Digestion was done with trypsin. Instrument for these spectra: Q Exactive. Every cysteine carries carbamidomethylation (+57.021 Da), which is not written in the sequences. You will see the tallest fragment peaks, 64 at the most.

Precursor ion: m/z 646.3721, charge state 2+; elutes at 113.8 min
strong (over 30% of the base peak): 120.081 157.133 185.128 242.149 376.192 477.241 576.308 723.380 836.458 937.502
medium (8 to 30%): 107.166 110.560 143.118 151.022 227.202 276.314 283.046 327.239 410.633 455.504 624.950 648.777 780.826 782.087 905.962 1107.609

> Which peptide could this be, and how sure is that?
* LAGLTLFVTGGSR - 0.99

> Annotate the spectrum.
F immonium: 120.081
a(2): 157.133
b(2): 185.128
b(3): 242.149
y(4): 376.192
y(5): 477.241
y(6): 576.308
y(7): 723.380
y(8): 836.458
y(9): 937.502
y(11): 1107.609

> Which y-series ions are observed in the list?
y4, y5, y6, y7, y8, y9 and y11.